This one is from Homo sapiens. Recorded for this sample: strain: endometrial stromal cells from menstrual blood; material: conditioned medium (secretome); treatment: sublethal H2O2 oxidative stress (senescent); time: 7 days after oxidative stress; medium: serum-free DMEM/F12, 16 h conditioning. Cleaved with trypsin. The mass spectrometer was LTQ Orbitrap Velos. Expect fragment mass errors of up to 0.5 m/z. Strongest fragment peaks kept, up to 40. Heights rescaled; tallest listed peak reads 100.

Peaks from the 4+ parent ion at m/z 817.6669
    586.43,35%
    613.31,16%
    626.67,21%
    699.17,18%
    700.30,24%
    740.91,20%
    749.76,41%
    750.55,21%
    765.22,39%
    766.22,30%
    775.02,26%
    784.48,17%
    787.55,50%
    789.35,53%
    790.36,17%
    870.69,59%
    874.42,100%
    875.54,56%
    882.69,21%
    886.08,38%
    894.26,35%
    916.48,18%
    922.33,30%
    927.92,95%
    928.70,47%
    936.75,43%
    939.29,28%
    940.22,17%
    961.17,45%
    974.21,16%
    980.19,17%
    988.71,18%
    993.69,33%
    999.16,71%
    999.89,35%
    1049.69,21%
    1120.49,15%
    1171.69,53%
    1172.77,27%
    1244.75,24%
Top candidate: DGTGGVTGHFTFTLHLETPKPSISSSNLNPR (prob. 99%)
Modifications: none | Calculated mass: 3266.6320 Da | Precursor mass error: +2.0 ppm | Share of listed intensity explained: 58% | Backbone bonds with an ion: 13 of 30 | Residues whose order the peaks leave open: D1-T3, V6-T7, G8-L14, L16-T18, P19-K20, P21-I23, N27-N29, P30-R31
Peak labels:
ion	m/z
y8	874.42
y28 3+	999.16
y16 2+	870.69
y8 iso1	875.54
y11	1171.69
y7	787.55
y26 3+	961.17
b18 2+	936.75
b15 2+	765.22
b17 2+ or b26 3+	886.08
b29 3+	999.89
y11 2+	586.43
y24 3+	894.26
y17 2+	939.29
y11 iso1	1172.77
y6	700.30
y17 3+	626.67
y13 2+	699.17
y27 3+	980.19
y5	613.31